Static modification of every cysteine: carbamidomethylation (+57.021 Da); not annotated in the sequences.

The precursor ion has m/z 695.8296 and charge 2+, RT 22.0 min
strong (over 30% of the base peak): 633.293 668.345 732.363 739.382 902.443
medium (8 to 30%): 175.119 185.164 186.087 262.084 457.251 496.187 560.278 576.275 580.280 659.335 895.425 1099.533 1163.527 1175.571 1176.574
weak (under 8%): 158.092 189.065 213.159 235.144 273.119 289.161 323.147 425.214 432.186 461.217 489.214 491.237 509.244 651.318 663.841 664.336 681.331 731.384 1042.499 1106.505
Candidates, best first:
  GGIGGM(+15.99)YAPNPANR 99%
Molecular formula: C58H91N19O19S; Theoretical neutral mass: 1389.6459 Da; Intensity explained: 51%; Bonds covered: 8 of 13; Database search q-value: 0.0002; Measured neutral mass: 1389.645 Da
Ions assigned: y1 175.12; y2 289.16; y4 457.25; y6 668.35; y7 739.38; y8 902.44; y10 1106.51; y11 1163.53; b6 489.21; y1-NH3 158.09; y6-NH3 651.32; y10-CH4SO 1042.50; b6-CH4SO 425.21; a6 461.22; internal AN 186.09; internal GGM(+15.99) 262.08

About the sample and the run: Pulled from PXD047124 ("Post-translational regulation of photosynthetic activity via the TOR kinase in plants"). Taxonomy: Nicotiana benthamiana. Experimental condition: material: leaf; treatment: biotin labelling; time: 30 min; extract: streptavidin enrichment of biotinylated proteins. Digestion: trypsin. Fragment spectra were generated by HCD and measured on Q Exactive.